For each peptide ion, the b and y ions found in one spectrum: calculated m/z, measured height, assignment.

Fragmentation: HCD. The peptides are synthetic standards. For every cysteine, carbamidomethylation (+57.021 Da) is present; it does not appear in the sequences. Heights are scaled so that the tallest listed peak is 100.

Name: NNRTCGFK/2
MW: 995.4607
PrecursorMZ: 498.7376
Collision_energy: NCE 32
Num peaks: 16
147.113 100 y1
229.093 4 b2
294.181 26 y2
306.644 4 y5(2+)
351.203 25 y3
352.151 9 b6(2+)
385.194 17 b3
441.716 19 y7(2+)
486.242 12 b4
511.233 15 y4
612.281 21 y5
646.273 25 b5
703.294 94 b6
768.382 9 y6
850.362 89 b7
882.425 10 y7

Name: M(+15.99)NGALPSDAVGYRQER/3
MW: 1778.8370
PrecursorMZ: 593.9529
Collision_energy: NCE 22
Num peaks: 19
175.119 1 y1
262.086 14 b2
319.107 5 b3
376.196 1 y5(2+)
390.144 10 b4
404.707 1 y6(2+)
454.241 1 y7(2+)
489.759 4 y8(2+)
503.228 8 b5
547.273 1 y9(2+)
590.789 2 y10(2+)
639.315 100 y11(2+)
695.857 35 y12(2+)
731.376 15 y13(2+)
759.887 39 y14(2+)
802.340 1 b8
803.370 1 b15(2+)
808.406 1 y6
816.908 8 y15(2+)

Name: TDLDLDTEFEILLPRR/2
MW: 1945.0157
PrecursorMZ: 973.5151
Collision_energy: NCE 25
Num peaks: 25
175.119 6 y1
217.082 1 b2
330.166 1 b3
428.273 8 y3
445.193 2 b4
522.322 3 y8(2+)
541.357 2 y4
558.277 1 b5
586.843 1 y9(2+)
637.367 73 y10(2+)
654.441 2 y5
673.304 2 b6
694.880 4 y11(2+)
751.422 57 y12(2+)
767.525 4 y6
808.936 2 y13(2+)
865.478 100 y14(2+)
903.394 2 b8
1043.636 3 y8
1050.463 1 b9
1179.505 2 b10
1273.726 2 y10
1405.673 1 b12
1518.757 1 b13
1771.911 2 b15

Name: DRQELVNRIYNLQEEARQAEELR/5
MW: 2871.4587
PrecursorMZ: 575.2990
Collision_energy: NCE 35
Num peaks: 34
175.119 32 y1
265.122 3 b4(2+)
272.135 2 b2
288.203 30 y2
321.664 3 b5(2+)
337.849 1 b8(3+)
371.198 2 b6(2+)
373.196 1 y6(2+)
400.194 4 b3
417.246 7 y3
451.246 2 y7(2+)
486.765 28 y8(2+)
505.607 2 b12(3+)
506.270 15 b8(2+)
529.237 20 b4
546.288 4 y4
551.286 33 y9(2+)
562.812 16 b9(2+)
615.807 100 y10(2+)
617.325 9 y5
642.321 15 b5
644.344 29 b10(2+)
673.352 1 y16(3+)
679.837 37 y11(2+)
701.365 88 b11(2+)
711.366 8 y17(3+)
736.379 6 y12(2+)
741.389 6 b6
745.384 8 y6
757.907 19 b12(2+)
776.400 2 b19(3+)
793.400 2 y13(2+)
821.937 4 b13(2+)
886.458 2 b14(2+)

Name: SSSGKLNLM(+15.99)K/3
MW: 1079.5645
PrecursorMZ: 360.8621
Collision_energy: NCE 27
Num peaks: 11
147.113 59 y1
175.071 47 b2
294.148 23 y2
381.731 19 y6(2+)
407.232 14 y3
410.241 40 y7(2+)
453.758 100 y8(2+)
497.273 46 y9(2+)
521.275 28 y4
634.359 55 y5
819.476 8 y7

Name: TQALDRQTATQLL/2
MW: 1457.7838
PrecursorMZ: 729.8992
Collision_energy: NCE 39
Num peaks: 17
132.102 14 y1
230.114 100 b2
245.186 13 y2
301.151 34 b3
414.235 5 b4
457.738 2 b8(2+)
529.262 3 b5
685.363 18 b6
813.421 9 b7
914.469 16 b8
930.537 4 y8
985.506 30 b9
1045.564 7 y9
1086.554 10 b10
1158.648 6 y10
1214.612 17 b11
1229.685 16 y11

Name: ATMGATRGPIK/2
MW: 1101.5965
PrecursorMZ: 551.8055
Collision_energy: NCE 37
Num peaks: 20
147.113 19 y1
173.092 23 b2
260.197 1 y2
357.250 2 y3
361.154 3 b4
371.732 1 y7(2+)
373.684 1 b8(2+)
400.243 10 y8(2+)
414.271 6 y4
465.763 30 y9(2+)
516.287 16 y10(2+)
570.372 3 y5
689.340 4 b7
742.457 17 y7
746.361 7 b8
799.478 100 y8
843.414 1 b9
930.519 60 y9
956.498 8 b10
1031.567 3 y10

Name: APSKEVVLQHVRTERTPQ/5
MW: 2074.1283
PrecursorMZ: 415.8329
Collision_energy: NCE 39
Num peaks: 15
147.076 100 y1
169.097 11 b2
244.129 64 y2
345.177 35 y3
444.238 24 y7(2+)
493.773 35 y8(2+)
501.278 19 y4
562.302 79 y9(2+)
626.331 74 y10(2+)
682.873 85 y11(2+)
711.404 6 b7
731.368 19 y6
732.408 43 y12(2+)
781.942 15 y13(2+)
846.463 23 y14(2+)

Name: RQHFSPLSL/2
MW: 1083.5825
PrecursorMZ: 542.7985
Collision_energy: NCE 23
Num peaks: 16
132.102 5 y1
219.134 40 y2
285.167 4 b2
328.667 10 b5(2+)
377.193 27 b6(2+)
422.226 10 b3
429.271 49 y4
433.735 100 b7(2+)
477.251 85 b8(2+)
516.303 16 y5
569.294 24 b4
656.326 76 b5
663.371 4 y6
800.430 4 y7
866.463 43 b7
953.495 6 b8

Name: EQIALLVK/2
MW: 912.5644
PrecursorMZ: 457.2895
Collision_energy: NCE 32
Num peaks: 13
147.113 33 y1
246.181 40 y2
258.108 17 b2
328.739 3 y6(2+)
359.265 43 y3
371.193 2 b3
442.230 1 b4
472.349 38 y4
543.386 100 y5
555.314 2 b5
656.471 71 y6
668.398 1 b6
784.529 2 y7

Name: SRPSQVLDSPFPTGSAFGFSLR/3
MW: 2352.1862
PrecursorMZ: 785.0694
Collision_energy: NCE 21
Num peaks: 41
175.119 1 y1
244.140 3 b2
328.180 1 b6(2+)
375.235 3 y3
384.722 2 b7(2+)
442.235 2 b8(2+)
442.735 1 y8(2+)
485.751 8 b9(2+)
522.303 2 y4
534.278 15 b10(2+)
556.284 2 b5
570.296 100 y11(2+)
579.325 9 y5
607.812 21 b11(2+)
643.830 1 y12(2+)
655.352 6 b6
656.338 7 b12(2+)
692.356 19 y13(2+)
706.862 8 b13(2+)
726.393 17 y6
735.373 5 b14(2+)
735.872 11 y14(2+)
768.436 4 b7
778.889 6 b15(2+)
793.386 1 y15(2+)
797.430 7 y7
814.407 7 b16(2+)
849.928 2 y16(2+)
883.463 7 b8
884.462 10 y8
887.942 4 b17(2+)
916.452 2 b18(2+)
941.484 11 y9
970.495 20 b9
989.987 2 b19(2+)
1042.532 7 y10
1055.534 3 y20(2+)
1139.584 40 y11
1214.616 48 b11
1286.653 4 y12
1383.706 3 y13

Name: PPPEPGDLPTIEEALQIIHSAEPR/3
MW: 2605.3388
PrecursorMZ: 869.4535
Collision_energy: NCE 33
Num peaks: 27
175.119 15 y1
195.113 14 b2
272.172 100 y2
348.675 10 y6(2+)
405.217 8 y7(2+)
421.208 32 b4
461.759 8 y8(2+)
472.251 9 y4
559.283 42 y5
682.370 10 y12(2+)
690.309 17 b7
696.342 69 y6
803.393 39 b8
809.426 66 y7
902.484 31 y16(2+)
922.510 47 y8
959.026 16 y17(2+)
1001.494 18 b10
1050.569 50 y9
1093.576 49 y20(2+)
1114.578 14 b11
1163.653 27 y10
1168.094 15 b22(2+)
1206.624 26 y22(2+)
1234.690 14 y11
1243.620 10 b12
1443.700 14 b14

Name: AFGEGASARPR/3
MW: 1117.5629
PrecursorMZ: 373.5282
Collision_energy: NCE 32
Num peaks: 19
175.119 9 y1
214.640 1 y3(2+)
219.113 5 b2
250.159 2 y4(2+)
272.172 11 y2
276.134 1 b3
293.675 3 y5(2+)
329.193 2 y6(2+)
357.704 34 y7(2+)
422.225 12 y8(2+)
428.273 1 y3
450.736 100 y9(2+)
499.310 2 y4
524.270 12 y10(2+)
586.342 5 y5
657.379 2 y6
714.401 7 y7
843.443 1 y8
900.465 1 y9

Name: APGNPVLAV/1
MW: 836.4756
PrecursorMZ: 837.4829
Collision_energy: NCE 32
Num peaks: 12
169.097 10 b2
189.123 3 y2
226.119 5 b3
302.207 12 y3
340.162 100 b4
437.214 13 b5
498.329 56 y5
536.283 69 b6
612.372 1 y6
649.367 57 b7
720.404 23 b8
766.446 10 y8